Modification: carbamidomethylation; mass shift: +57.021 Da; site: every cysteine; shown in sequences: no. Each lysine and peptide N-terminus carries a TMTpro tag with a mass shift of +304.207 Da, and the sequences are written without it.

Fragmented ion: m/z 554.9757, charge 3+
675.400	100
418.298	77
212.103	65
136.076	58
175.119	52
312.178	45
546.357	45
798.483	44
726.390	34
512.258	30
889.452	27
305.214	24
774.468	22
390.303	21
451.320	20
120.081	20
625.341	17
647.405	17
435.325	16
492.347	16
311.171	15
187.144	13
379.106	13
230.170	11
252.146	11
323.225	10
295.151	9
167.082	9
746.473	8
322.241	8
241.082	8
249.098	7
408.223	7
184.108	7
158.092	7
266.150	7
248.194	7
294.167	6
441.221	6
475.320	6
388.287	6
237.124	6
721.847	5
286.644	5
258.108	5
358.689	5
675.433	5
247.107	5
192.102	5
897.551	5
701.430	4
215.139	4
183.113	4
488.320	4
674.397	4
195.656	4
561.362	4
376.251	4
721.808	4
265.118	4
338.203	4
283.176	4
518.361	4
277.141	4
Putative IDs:
  LQEVYTLAEHR (confidence 99%)
Elemental formula: C68[13C]7H120N18[15N]2O22
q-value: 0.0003
Precursor neutral mass: 1661.905 Da
Order taken from the database: none
Annotation: imm(Y) 136.076; y1-NH3 158.092; y1 175.119; int TL-CO 187.144; int TL 215.139; int YT-CO 237.124; int YT-H2O 247.107; int QE 258.108; int YT 265.118; y2-H2O 294.167; y2-NH3 295.151; intact tag 305.214; y2 312.178; a1 390.303; b1 418.298; y3 441.221; y4 512.258; a2 518.361; b2 546.357; y5 625.341; a3 647.405; b3 675.400; y6 726.390; a4 746.473; b4 774.468; y7 889.452

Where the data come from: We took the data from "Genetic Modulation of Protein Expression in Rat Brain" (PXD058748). In terms of species, the sample is from Rattus norvegicus. Sample conditions: material: whole brain. Proteins were proteolysed with trypsin. Acquisition: HCD on Orbitrap Fusion.